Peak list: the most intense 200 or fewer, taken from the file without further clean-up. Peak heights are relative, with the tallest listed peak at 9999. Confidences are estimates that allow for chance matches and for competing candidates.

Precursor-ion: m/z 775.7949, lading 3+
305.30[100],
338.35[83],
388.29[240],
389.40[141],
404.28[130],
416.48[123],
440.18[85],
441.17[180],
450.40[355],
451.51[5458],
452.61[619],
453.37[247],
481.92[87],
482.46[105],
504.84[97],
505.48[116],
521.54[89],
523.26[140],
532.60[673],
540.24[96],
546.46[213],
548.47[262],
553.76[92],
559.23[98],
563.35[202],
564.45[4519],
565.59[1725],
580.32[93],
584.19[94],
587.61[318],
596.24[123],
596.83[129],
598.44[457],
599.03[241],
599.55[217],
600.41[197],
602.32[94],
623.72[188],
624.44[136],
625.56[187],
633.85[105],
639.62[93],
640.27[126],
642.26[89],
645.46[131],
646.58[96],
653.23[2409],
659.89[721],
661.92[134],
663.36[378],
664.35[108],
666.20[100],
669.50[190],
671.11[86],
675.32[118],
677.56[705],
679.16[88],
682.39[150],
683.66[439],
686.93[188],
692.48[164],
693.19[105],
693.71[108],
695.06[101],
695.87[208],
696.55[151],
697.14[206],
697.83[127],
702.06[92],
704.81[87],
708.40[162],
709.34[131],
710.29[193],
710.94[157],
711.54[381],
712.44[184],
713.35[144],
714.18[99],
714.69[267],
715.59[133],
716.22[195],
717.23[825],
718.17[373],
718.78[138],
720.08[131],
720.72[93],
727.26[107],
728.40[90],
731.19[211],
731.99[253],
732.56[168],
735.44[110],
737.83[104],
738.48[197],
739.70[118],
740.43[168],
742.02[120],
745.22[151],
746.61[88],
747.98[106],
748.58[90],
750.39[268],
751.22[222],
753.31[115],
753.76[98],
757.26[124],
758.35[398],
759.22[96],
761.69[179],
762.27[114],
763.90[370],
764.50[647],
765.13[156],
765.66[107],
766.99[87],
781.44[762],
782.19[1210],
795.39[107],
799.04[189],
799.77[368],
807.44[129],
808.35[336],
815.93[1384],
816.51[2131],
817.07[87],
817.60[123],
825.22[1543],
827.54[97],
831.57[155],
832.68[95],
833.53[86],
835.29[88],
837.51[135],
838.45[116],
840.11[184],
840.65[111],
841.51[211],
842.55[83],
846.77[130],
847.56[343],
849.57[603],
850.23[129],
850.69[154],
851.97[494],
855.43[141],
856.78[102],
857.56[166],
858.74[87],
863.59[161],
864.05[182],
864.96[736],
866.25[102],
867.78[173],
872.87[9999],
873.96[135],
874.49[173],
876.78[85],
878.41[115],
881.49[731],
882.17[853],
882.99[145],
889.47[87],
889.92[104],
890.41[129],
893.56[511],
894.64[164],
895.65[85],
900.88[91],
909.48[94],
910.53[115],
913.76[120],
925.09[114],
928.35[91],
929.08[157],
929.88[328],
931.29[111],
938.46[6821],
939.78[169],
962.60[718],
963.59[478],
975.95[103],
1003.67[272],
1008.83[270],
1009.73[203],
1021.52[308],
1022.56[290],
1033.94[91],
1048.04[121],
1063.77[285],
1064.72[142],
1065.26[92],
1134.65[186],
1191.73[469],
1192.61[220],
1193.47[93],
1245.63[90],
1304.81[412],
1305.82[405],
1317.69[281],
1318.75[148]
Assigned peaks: b14-H2O²⁺ = 872.87, b15²⁺ = 938.46, y1 = 451.51, y2 = 564.45, b10²⁺ = 653.23, y2 13C = 565.59, b13²⁺ = 825.22, b13-H2O²⁺ = 815.93, b11²⁺ = 717.23, b12²⁺ = 781.44, b14²⁺ = 881.49, b7 = 962.60, y3 = 677.56, y4 = 764.50, y1 13C = 452.61, b6 = 849.57, y5 = 893.56, b7 13C = 963.59, b9 = 1191.73, b10 = 1304.81, b10 13C = 1305.82, b4 = 663.36, b8 = 1063.77, y6-H2O = 1003.67, b5 = 750.39, b9 13C = 1192.61, y2-H2O = 546.46, y5 13C = 894.64, b8 13C = 1064.72, b4 13C = 664.35
Top candidate: [TMTpro]-VGAMSVLTQLQESLLK[TMTpro] 0.99
Mods: a TMTpro tag on the N-terminus and a TMTpro tag on K16 | Formula: C91[13C]14H183N21[15N]4O30S | Calculated monoisotopic mass: 2324.3634 Da | Mass error: -0.2 ppm | Matched intensity: 58% | Protein: S-arrestin (Sag, P20443) | Protein positions: 95-110 | Precursor neutral mass: 2324.363 Da | Peptide ends: one end was not made by the enzyme

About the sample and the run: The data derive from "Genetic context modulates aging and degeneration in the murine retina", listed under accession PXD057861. Derived from Mus musculus. Experimental condition: material: retina; mixed conditions: nine mouse strains at 4, 12 and 18 months, both sexes, plus pooled carrier channel. Cleaved with trypsin. Run on Orbitrap Eclipse, fragmented with CID. Expect fragment mass errors of up to 0.5 m/z.